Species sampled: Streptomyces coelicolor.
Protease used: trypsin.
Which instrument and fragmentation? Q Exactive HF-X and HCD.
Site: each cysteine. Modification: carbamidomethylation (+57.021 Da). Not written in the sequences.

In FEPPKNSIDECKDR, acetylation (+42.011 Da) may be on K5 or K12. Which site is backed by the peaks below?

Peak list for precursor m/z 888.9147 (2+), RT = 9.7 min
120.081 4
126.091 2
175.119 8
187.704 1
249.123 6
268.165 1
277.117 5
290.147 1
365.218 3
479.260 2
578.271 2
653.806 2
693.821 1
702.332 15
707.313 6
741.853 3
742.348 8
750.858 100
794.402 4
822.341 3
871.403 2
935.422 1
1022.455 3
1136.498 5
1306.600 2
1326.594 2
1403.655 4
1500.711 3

FEPPK[Acetyl]NSIDECKDR, with K5 as the site. ion(s): y5 at 707.313, y8 at 1022.455 and y9 at 1136.498 | fits: K5 | does not fit: K12.

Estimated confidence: confident
Peak assignments:
120.081	immonium F
126.091	immonium K(ac)-NH3
175.119	y1
249.123	a2
268.165	int(PK[Acetyl])
277.117	b2
290.147	y2
365.218	int(PPK[Acetyl])
479.260	int(PPK[Acetyl]N)
578.271	y4
653.806	y10++
693.821	y11-NH3++
702.332	y11++
707.313	y5
741.853	y12-H2O++
742.348	y12-NH3++
750.858	y12++
822.341	y6
935.422	y7
1022.455	y8
1136.498	y9
1306.600	y10
1403.655	y11
1500.711	y12